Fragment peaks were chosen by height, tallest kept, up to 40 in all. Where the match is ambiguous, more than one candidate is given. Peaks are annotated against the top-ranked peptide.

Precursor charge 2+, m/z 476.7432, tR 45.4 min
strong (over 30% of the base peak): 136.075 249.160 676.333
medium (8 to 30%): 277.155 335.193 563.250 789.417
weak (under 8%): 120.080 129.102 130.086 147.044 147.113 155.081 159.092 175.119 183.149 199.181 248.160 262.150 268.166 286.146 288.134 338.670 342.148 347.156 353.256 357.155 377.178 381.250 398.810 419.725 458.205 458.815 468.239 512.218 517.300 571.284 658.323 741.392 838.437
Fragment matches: 147.113 y1+; 248.160 y2+; 335.193 y3+; 563.250 y4+; 676.333 y5+; 338.670 y5++; 789.417 y6+; 277.155 b2+; 129.102 y1-H2O+; 130.086 y1-NH3+; 658.323 y5-H2O+; 249.160 a2+; 342.148 internal IC[Nethylmaleimide]; 136.075 Y immonium
Suggested sequence: YIIC[Nethylmaleimide]STK [0.99]
Mods: N-ethylmaleimide on C4
Monoisotopic mass: 951.4736 Da
Intensity explained: 84%
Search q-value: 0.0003
Neutral mass: 951.472 Da
Stretches of unproven order: none

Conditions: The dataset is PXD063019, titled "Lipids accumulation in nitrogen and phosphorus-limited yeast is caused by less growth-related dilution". The study's record names Yarrowia lipolytica and Rhodotorula toruloides. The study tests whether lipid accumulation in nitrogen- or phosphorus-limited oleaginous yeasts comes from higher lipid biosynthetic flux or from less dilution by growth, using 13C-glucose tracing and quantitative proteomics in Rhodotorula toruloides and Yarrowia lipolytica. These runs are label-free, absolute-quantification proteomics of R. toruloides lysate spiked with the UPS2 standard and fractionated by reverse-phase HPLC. Experimental condition: strain: IFO0880; material: cells; method: label-free data-dependent acquisition, Orbitrap Fusion Lumos. The proteins underwent trypsin digestion. Fragmentation: HCD.